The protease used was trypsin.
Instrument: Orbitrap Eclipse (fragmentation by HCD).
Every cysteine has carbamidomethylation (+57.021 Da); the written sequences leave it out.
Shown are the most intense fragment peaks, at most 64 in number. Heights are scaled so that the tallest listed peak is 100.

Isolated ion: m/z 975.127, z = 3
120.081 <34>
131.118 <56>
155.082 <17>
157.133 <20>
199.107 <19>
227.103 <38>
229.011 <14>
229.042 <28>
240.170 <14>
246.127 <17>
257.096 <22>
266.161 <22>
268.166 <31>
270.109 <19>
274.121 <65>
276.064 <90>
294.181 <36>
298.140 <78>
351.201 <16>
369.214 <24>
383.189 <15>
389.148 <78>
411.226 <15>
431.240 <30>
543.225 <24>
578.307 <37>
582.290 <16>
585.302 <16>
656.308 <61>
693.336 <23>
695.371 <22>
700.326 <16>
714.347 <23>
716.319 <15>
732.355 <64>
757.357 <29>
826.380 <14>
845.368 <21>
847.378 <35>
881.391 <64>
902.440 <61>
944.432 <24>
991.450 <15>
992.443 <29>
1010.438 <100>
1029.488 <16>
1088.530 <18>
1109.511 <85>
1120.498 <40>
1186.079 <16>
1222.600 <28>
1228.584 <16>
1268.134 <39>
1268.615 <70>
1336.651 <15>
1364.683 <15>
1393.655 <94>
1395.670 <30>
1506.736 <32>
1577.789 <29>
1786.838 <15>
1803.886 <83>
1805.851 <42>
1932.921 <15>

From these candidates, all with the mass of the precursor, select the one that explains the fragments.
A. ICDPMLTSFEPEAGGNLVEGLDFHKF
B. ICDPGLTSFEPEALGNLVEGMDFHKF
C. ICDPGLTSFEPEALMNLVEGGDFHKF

Option B: ICDPGLTSFEPEALGNLVEGMDFHKF. Compare the matched b and y ions: 7 for A, 23 for B and 18 for C.

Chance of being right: 99%
Interpreted peaks:
294.181,y2
431.240,y3
578.307,y4
693.336,y5
881.391,y7
1010.438,y8
1109.511,y9
1222.600,y10
1336.651,y11
1393.655,y12
1506.736,y13
1577.789,y14
1803.886,y16
902.440,y16^2
1932.921,y17
1268.134,y23^2
274.121,b2
389.148,b3
543.225,b5
656.308,b6
757.357,b7
991.450,b9
1120.498,b10
992.443,y8-18
1786.838,y16-17
826.380,b8-18
246.127,a2
155.082,internal-PG
199.107,internal-EP-28
227.103,internal-EP
266.161,internal-HK
268.166,internal-PGL
270.109,internal-DPG
276.064,internal-CD
298.140,internal-PEA
369.214,internal-PGLT
411.226,internal-PEAL
582.290,internal-PEALGN
120.081,imm. F